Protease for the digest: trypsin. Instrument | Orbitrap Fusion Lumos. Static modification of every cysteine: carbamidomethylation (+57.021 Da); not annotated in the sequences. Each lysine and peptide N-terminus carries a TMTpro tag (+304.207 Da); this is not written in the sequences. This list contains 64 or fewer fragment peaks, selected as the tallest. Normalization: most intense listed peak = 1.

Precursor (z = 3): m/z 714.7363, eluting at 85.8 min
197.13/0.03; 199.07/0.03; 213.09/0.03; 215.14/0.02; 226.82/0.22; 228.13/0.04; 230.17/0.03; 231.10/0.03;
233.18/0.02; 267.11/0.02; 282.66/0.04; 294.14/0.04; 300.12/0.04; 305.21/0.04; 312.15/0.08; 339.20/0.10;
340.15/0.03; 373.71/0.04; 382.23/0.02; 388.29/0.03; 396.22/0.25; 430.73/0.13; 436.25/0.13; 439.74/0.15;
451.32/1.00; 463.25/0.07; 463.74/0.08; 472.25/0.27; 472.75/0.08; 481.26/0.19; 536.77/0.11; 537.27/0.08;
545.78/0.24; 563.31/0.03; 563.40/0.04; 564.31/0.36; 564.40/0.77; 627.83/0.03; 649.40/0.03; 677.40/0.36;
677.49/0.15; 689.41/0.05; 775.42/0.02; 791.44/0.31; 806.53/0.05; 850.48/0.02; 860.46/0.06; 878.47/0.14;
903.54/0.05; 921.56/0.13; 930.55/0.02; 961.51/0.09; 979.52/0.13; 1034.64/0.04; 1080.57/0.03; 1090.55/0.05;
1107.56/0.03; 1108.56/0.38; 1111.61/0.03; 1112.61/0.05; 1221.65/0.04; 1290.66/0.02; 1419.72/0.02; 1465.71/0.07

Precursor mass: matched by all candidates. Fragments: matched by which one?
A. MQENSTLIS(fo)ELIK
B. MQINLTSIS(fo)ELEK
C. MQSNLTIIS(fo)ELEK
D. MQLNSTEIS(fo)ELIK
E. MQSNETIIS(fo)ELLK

Answer: D
The b and y ion matches total 11 for A, 5 for B, 6 for C, 15 for D and 12 for E.

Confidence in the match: good
Peak identities:
213.09	int(TE-H2O)
228.13	int(LN)
231.10	int(TE)
305.21	intact tag
436.25	b1
451.32	y1
564.31	b2
564.40	y2
649.40	a3
677.40	b3
677.49	y3
791.44	b4
806.53	y4
850.48	a5
860.46	b5-H2O
878.47	b5
903.54	y5-H2O
921.56	y5
961.51	b6-H2O
979.52	b6
1034.64	y6
1080.57	a7
1090.55	b7-H2O
1108.56	b7
1221.65	b8
1465.71	b10